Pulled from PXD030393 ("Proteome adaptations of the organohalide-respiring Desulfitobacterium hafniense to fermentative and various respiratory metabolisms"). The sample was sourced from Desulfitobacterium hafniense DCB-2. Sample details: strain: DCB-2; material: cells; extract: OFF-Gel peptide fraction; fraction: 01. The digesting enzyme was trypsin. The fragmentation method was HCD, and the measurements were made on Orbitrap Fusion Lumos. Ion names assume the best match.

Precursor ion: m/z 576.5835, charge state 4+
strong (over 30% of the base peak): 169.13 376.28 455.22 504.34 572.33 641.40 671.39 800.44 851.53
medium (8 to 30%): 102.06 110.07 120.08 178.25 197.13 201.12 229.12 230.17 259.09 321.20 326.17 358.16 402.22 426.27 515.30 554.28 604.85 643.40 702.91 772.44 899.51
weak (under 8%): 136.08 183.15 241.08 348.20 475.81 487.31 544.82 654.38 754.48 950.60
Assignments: 102.06: imm(E), 110.07: imm(H), 169.13: VP-CO internal, 197.13: VP internal, 201.12: DL-CO internal, 229.12: DL internal, 230.17: whole tag, 241.08: EE-H2O internal, 259.09: EE internal, 321.20: y3++, 326.17: EVP internal, 348.20: PIH internal, 358.16: VEE internal, 376.28: y1, 402.22: b2, 426.27: y5++, 455.22: PVEE internal, 475.81: y6++, 487.31: a3, 504.34: y2, 515.30: b3, 554.28: PVEEV internal, 572.33: b4, 604.85: y8++, 641.40: y3, 643.40: a5, 654.38: y9++, 671.39: b5, 702.91: y10++, 754.48: y4, 772.44: a6, 800.44: b6, 851.53: y5, 899.51: b7, 950.60: y6
Leading candidate: (tmt)-GDLGVEVPVEEVPIHQK(tmt) (99%)
Formula: C98[13C]8H173N23[15N]2O31 | Mass error: +4.8 ppm | Share of listed intensity explained: 96% | Bonds covered: 14 of 16 | Organism: Desulfitobacterium hafniense